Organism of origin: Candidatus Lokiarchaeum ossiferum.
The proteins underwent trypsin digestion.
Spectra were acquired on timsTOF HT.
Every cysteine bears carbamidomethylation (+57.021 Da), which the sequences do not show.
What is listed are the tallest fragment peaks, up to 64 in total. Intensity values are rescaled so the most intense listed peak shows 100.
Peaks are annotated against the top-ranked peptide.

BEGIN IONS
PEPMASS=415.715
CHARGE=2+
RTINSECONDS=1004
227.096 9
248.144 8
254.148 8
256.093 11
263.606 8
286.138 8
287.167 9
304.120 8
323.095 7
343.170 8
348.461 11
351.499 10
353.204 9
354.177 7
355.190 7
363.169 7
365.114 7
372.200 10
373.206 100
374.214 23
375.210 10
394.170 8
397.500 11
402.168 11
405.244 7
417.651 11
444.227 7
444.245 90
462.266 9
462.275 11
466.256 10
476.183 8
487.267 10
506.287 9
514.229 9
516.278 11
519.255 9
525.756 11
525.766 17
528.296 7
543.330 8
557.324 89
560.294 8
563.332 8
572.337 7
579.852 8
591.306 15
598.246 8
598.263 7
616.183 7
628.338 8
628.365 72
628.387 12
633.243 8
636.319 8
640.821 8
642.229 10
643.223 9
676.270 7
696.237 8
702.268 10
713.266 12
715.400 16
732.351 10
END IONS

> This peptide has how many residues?
Its length is 8 residues.

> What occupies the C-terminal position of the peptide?
That is lysine (K).

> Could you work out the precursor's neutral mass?
With 1.00728 as the proton mass, (m/z − 1.00728) × 2 = 829.415 Da.

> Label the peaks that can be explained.
373.206: y3; 444.245: y4; 557.324: y5; 628.365: y6; 715.400: y7; 256.093: b3-H2O

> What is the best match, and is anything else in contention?
DSAIAPEK
Est. probability: 0.99

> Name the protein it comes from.
Chromosome partition protein Smc (NEF87_003522, A0ABY6HUP1), residues 381 to 388.

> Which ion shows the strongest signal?
The ion at m/z 373.206 is y3, corresponding to the last 3 residues (PEK), charge 1+.

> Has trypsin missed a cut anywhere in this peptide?
No missed sites.

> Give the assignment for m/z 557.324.
The peak at m/z 557.324 is y5: the last 5 residues (IAPEK), charge 1+.